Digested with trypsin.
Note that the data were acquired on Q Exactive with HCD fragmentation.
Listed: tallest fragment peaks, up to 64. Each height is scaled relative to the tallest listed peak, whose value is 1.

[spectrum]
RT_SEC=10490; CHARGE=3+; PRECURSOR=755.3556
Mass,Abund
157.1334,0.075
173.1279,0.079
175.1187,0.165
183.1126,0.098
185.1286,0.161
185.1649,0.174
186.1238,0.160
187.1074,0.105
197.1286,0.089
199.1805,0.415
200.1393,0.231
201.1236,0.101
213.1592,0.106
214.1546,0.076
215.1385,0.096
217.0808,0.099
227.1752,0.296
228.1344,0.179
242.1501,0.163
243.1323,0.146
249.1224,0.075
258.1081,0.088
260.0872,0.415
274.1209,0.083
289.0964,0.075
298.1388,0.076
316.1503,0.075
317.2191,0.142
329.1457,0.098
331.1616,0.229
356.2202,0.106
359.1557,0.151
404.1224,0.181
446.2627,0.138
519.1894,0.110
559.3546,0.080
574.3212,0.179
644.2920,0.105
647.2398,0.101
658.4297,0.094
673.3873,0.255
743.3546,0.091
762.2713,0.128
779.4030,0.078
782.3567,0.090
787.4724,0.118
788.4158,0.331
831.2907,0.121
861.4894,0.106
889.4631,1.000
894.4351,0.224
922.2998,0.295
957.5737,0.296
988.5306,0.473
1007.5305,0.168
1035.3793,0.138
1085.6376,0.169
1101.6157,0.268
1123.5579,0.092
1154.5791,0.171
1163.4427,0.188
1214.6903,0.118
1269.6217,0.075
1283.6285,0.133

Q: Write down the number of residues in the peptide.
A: The peptide has 20 residues.

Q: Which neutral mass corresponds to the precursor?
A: 2263.045 Da, the result of (m/z minus 1.00728) times 3.

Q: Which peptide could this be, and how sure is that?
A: SGDVC[+57.0215]QDC[+57.0215]IQLVTDVQEAVK
How sure: 99%
Also possible: none close

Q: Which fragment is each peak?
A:
317.22  y3
446.26  y4
574.32  y5
673.39  y6
788.42  y7
889.46  y8
988.53  y9
1101.62  y10
260.09  b3
359.16  b4
519.19  b5
647.24  b6
762.27  b7
922.30  b8
1035.38  b9
1163.44  b10
331.16  a4
173.13  internal-VT-CO
183.11  internal-VT-H2O
185.16  internal-LV-CO
200.14  internal-VQ-CO
201.12  internal-VT
213.16  internal-LV
214.15  internal-IQ-CO
217.08  internal-TD
228.13  internal-VQ
242.15  internal-IQ
258.11  internal-QE
274.12  internal-C[+57.0215]I
289.10  internal-C[+57.0215]Q
298.14  internal-VTD-H2O
316.15  internal-VTD
329.15  internal-QEA
404.12  internal-C[+57.0215]QD

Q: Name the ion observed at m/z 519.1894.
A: The peak at m/z 519.1894 is assigned to b5, which represents the first 5 residues (SGDVC), charge 1+.

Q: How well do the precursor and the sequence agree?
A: Expected m/z 755.3560; deviation -0.5 ppm.

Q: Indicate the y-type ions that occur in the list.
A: y3, y4, y5, y6, y7, y8, y9 and y10.